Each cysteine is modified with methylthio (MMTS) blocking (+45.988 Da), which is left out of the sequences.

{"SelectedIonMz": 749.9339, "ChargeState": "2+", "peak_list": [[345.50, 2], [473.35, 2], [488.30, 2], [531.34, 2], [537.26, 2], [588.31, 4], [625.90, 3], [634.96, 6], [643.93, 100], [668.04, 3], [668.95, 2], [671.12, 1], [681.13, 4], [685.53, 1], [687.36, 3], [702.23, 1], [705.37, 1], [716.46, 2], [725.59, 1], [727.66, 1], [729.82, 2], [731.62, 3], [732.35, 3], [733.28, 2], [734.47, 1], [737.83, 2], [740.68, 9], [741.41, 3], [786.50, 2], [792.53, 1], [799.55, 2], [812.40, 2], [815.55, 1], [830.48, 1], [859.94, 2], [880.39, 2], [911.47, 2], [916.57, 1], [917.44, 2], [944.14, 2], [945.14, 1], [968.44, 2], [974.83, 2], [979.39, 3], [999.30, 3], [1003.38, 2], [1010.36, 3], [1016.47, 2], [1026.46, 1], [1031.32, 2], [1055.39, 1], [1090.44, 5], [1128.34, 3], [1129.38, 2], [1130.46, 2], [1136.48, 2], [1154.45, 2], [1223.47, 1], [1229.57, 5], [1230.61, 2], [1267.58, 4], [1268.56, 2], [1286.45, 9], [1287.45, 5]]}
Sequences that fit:
- VIPVSSTQVGSVIGR (prob. 0.99)
Formula: C65H115N19O21; Calculated mass: 1497.8515 Da; Precursor error: +1.2 ppm; Matched intensity: 58%; Bonds covered: 7 of 14; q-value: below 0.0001; Residues whose order the peaks leave open: V1-I2, P3-V4, S6-Q8, S11-I13, G14-R15
Identified fragments: 531.34 y(5)+ | 588.31 y(6)+ +G | 687.36 y(7)+ +V | 1003.38 y(10)+ +STQ | 1090.44 y(11)+ +S | 1286.45 y(13)+ +PV | 643.93 y(13)++ | 812.40 b(8)+ | 911.47 b(9)+ +V | 1267.58 b(13)+ | 740.68 prec-H2O++ | 1287.45 y(13)+ 13C

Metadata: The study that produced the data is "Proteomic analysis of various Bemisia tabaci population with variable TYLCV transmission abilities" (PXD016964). The biological source of the sample is Bemisia tabaci. Whole-body proteomes of nine laboratory-reared whitefly populations from two cryptic species (MEAM1 and MED) differing in their ability to transmit Tomato yellow leaf curl virus were compared. The aim was to find insect and bacterial symbiont proteins associated with efficient virus transmission, with three biological and three technical replicates per population. Experimental condition: material: whole adult insects; medium: cotton seedlings. The proteins underwent trypsin digestion. Run on LTQ Orbitrap Velos. Fragment masses are of low resolution, good to about 0.5 m/z.